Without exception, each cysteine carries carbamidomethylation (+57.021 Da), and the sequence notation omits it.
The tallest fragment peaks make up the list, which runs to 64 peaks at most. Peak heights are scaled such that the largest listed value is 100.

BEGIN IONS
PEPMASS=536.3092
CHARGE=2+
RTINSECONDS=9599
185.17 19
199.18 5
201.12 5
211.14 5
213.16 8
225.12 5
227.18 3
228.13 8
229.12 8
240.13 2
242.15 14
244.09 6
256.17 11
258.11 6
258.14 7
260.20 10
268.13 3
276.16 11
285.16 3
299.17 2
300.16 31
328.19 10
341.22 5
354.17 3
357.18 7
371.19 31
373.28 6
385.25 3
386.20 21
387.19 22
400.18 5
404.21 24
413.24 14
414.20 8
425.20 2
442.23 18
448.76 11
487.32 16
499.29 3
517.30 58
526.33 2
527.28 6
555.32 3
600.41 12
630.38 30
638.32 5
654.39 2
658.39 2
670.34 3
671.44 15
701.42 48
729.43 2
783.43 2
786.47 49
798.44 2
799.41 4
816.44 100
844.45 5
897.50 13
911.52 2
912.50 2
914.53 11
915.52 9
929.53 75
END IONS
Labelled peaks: 276.16 y2 | 404.21 y3 | 517.30 y4 | 630.38 y5 | 701.42 y6 | 816.44 y7 | 929.53 y8 | 256.17 b2 | 371.19 b3 | 442.23 b4 | 555.32 b5 | 258.14 y2-18 | 386.20 y3-18 | 387.19 y3-17 | 499.29 y4-18 | 798.44 y7-18 | 911.52 y8-18 | 912.50 y8-17 | 199.18 internal-II-28 | 201.12 internal-LD-28 | 227.18 internal-II | 229.12 internal-LD | 242.15 internal-IQ | 258.11 internal-QE | 300.16 internal-LDA | 413.24 internal-LDAI
Putative peptide: (carb)-VLDAIIQEK
Confidence: near certain, 99%
Calculated mass: 1070.5972 Da
Bonds covered: 7 of 8
Source protein: Structural maintenance of chromosomes protein 4 (SMC4, Q9NTJ3)
Location: 599-607
Order not fixed by the main ion series: E8-K9

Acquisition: Sample origin: Homo sapiens. The sample: run type: fraction series; material: cell lysate tryptic digest; method: 2D SCX-RP UHPLC-MS/MS, long gradients; fraction: SCX flow-through. The proteins underwent trypsin digestion. The method of fragmentation was HCD.